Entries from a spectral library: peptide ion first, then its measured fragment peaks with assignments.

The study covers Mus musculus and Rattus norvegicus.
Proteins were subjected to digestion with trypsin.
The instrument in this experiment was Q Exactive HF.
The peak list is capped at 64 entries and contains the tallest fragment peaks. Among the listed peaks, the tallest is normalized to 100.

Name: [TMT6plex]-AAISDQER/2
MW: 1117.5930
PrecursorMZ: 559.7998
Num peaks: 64
112.086 7 R-NH3 immonium
115.086 7
116.070 13
146.091 3
157.133 9
158.091 17 y_1-NH3
167.080 3
173.149 8
175.118 39 y_1
176.158 7
185.127 3
186.152 11
188.158 11
203.064 6
227.101 4
230.169 100 intact tag
240.096 3
241.080 3
246.154 3
259.195 3
269.123 6
273.211 13 a_1
276.656 7
287.132 3 y_2-NH3
287.190 9
301.205 26 b_1
316.216 3
344.210 9
344.247 8 a_2
367.226 7
372.242 35 b_2
376.273 16
397.180 7
399.709 6
415.190 3 y_3-NH3
432.217 42 y_3
433.294 23
447.310 6
485.327 17 b_3
490.316 3
550.797 7 parent-H2O++
552.307 4
572.356 8 b_4
669.370 3 b_5-H2O
685.330 22
687.383 40 b_5
747.359 3 y_6
760.433 11
760.941 12
761.442 13
774.415 3
782.979 7
815.441 5 b_6
818.394 8 y_7
831.436 3
888.461 6
889.440 2
944.485 11 b_7
959.496 13
960.488 19
961.475 19
962.499 25
963.491 30
964.481 17
ID confidence: near certain, 99%

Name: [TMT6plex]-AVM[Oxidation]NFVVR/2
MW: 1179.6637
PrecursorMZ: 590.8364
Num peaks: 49
110.071 1
116.070 2
120.080 13 F immonium
142.097 1
158.092 4 y_1-NH3
175.118 13 y_1
183.112 1
188.159 1
198.086 4
230.169 21 intact tag
234.122 1
257.159 4 y_2-NH3
258.167 1
273.211 6 a_1
274.185 1 y_2
301.206 9 b_1
342.211 2
345.153 2
357.234 1
372.279 12 a_2
376.273 5
390.715 1
400.274 8 b_2
428.259 2
447.310 4
483.309 4 b_3-CH4SO
510.784 2
523.316 2
558.368 3
558.837 100 parent-CH4SO++
569.967 1
583.319 3
583.829 1
597.352 6 b_4-CH4SO
661.351 1 b_4
676.834 2
688.333 2
705.394 1
716.425 2
744.425 1 b_5-CH4SO
816.471 1 y_7-CH4SO
843.489 4 b_6-CH4SO
942.556 1 b_7-CH4SO
943.559 2
958.541 2
959.542 6
961.550 3
962.548 5
1190.907 1
ID confidence: near certain, 99%

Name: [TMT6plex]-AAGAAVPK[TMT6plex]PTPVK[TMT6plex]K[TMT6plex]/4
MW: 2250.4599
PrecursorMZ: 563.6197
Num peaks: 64
110.071 4
115.086 4
136.075 4
155.081 4
169.132 4
171.111 2
173.148 5
175.118 2
176.159 4
186.152 9
188.159 8
200.101 7 internal-AGA
212.101 5
226.117 4
229.165 5
230.169 100 intact tag
248.179 4
271.138 4 internal-AGAA
273.210 10 a_1
301.205 16 b_1
313.242 2
344.247 4 a_2
372.242 7 b_2
376.273 17 y_1
386.258 36
429.262 20 b_3
455.315 4
465.329 10 y_4++
471.346 10
472.306 14 a_4
500.300 37 b_4
505.316 2
528.024 31 y_8+++
541.678 18
542.954 3
543.341 9 a_5
552.613 4
552.862 4
561.048 3 y_9+++
561.714 3
570.337 4
571.337 39 b_5
598.364 8
632.404 4
642.411 5 a_6
651.092 6 y_13+++
670.405 23 b_6
674.768 6
675.451 10
675.704 6
683.424 9
693.781 3
698.447 10
698.781 32
713.471 4
714.474 4
733.529 4 y_2
766.976 5
768.482 4
772.525 5
791.531 12 y_8++
792.035 16 y_8++ 13C
929.648 5 y_4
1127.749 7 y_6
ID confidence: near certain, 99%

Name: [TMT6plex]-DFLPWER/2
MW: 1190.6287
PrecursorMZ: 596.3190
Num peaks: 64
112.086 9 R-NH3 immonium
115.086 4
116.070 17
120.076 3
120.080 51 F immonium
125.070 18
136.075 11
144.101 3
146.080 11
158.044 11
158.091 19 y_1-NH3
159.091 23 W immonium
160.050 3
170.059 2
173.127 2
175.118 65 y_1
176.159 4
181.096 3
186.152 3
187.070 4
188.158 5
191.077 3
227.100 4
230.169 55 intact tag
235.106 5
256.142 25 internal-PW-CO
259.163 6
269.122 5
273.210 30
284.124 3
284.137 24 internal-PW
287.132 10 y_2-NH3
287.158 4
288.056 3
301.205 5
304.159 3 y_2
316.127 3 internal-WE
345.195 100 b_1
376.273 14
379.166 3
386.226 9
413.178 6 internal-PWE
432.218 9
456.184 4
460.798 3
464.268 52 a_2
473.210 4 y_3-NH3
492.262 61 b_2
507.222 13
570.266 17 y_4-NH3
577.350 21 a_3
587.288 10 y_4
605.346 79 b_3
606.291 5
616.348 5
675.364 5
700.373 5 y_5
847.443 32 y_6
860.479 4 a_5
888.477 14 b_5
1017.520 12 b_6
1033.504 20
1034.504 33
1036.512 27
ID confidence: near certain, 99%